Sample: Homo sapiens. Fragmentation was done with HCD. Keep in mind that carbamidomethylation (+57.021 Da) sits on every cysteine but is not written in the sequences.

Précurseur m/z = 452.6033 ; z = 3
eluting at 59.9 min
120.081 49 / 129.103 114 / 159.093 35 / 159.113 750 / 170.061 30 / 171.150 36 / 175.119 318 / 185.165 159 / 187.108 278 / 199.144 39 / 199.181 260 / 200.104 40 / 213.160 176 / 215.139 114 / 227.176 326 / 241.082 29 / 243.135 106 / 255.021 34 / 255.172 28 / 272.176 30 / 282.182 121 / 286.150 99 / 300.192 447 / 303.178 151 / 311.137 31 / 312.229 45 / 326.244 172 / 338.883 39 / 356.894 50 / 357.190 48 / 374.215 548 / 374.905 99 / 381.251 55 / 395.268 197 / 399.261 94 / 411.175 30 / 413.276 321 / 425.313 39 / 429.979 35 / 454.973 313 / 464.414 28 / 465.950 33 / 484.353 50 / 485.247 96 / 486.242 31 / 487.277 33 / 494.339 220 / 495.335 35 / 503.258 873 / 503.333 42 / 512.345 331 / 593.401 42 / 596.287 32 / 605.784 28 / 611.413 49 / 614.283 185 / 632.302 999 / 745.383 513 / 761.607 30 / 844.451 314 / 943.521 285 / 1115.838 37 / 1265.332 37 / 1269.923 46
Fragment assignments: 175.119: y1 +R, 303.178: y2 +Q, 374.215: y3 +A, 503.258: y4 +E, 632.302: y5 +E, 745.383: y6 +L, 844.451: y7 +V, 943.521: y8 +V, 187.108: b2 +SV, 300.192: b3 +L, 413.276: b4 +L, 512.345: b5 +V, 611.413: b6 +V, 286.150: y2-17, 357.190: y3-17, 485.247: y4-18, 282.182: b3-18, 395.268: b4-18, 494.339: b5-18, 593.401: b6-18, 159.113: a2, 484.353: a5, 171.150: int VV-28, 185.165: int VL-28, 199.144: int VV, 199.181: int LL-28, 200.104: int AQ, 213.160: int VL, 215.139: int LE-28, 227.176: int LL, 243.135: int LE, 312.229: int LVV, 326.244: int VLL, 425.313: int VLLV
Peptide call: SVLLVVLEEAQR
Estimated confidence: 99%
Elemental formula: C60H106N16O19
Calculated monoisotopic mass: 1354.7820 Da
Organism: Homo sapiens
Order not shown by the fragments: S1-V2